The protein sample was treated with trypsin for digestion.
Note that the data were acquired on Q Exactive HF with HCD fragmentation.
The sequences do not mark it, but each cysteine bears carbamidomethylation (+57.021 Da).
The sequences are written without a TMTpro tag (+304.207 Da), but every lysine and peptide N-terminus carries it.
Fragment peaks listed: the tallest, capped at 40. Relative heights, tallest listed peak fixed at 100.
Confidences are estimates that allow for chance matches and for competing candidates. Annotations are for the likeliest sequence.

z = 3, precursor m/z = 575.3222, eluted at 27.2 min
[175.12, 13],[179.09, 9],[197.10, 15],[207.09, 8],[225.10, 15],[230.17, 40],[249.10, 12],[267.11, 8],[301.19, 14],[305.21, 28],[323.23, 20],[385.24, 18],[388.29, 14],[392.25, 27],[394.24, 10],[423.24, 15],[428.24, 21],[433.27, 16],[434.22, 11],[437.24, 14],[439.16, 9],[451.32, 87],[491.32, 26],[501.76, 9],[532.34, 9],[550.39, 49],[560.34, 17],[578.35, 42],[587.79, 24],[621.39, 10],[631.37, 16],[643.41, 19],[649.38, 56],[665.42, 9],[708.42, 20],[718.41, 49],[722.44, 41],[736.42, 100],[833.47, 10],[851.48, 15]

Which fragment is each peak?
451.32 y1 +K
550.39 y2 +V
665.42 y3 +D
722.44 y4 +G
851.48 y5 +E
392.25 b1 +S
491.32 b2 +V
578.35 b3 +S
649.38 b4 +A
736.42 b5 +S
437.24 b6^2 +H
501.76 b7^2 +E
587.79 b9^2 +GD
833.47 y5-18
560.34 b3-18
631.37 b4-18
718.41 b5-18
428.24 b6-18^2
621.39 a4
708.42 a5
197.10 SH-28 internal
207.09 SH-18 internal
225.10 SH internal
249.10 HE-18 internal
267.11 HE internal
439.16 HEGD internal
305.21 cleaved tag

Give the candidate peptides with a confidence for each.
SVSASHEGDVK [0.99]

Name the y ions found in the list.
y1, y2, y3, y4 and y5.